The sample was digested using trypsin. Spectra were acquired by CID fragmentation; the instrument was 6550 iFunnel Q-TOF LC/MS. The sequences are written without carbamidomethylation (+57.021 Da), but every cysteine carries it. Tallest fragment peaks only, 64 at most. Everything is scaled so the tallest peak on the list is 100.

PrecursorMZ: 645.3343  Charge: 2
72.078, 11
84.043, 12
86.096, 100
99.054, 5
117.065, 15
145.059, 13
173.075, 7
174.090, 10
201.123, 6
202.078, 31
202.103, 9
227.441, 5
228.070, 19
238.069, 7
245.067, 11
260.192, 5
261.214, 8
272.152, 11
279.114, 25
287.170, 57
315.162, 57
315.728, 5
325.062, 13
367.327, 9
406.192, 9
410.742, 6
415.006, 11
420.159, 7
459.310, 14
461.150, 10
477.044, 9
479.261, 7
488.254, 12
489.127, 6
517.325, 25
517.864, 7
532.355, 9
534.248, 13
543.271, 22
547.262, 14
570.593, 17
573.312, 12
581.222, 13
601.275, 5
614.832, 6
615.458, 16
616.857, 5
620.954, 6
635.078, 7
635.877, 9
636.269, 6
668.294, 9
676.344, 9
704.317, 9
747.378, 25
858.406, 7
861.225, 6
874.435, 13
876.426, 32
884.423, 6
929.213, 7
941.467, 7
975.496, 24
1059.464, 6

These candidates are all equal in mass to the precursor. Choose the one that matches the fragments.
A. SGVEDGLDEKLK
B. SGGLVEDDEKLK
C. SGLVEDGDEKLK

Result: B, SGGLVEDDEKLK. Number of matched b and y ions: 4 for A, 10 for B and 5 for C.

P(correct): 0.99
Interpreted peaks: y2 260.192, y4 517.325, y6 747.378, y7 876.426, y8 975.496, y8²⁺ 488.254, y10²⁺ 573.312, b2 145.059, b3 202.078, b4 315.162, b6 543.271, y7-H2O 858.406, a2 117.065, a3 174.090, a4 287.170, imm. V 72.078, imm. E-H2O 84.043, imm. L/I 86.096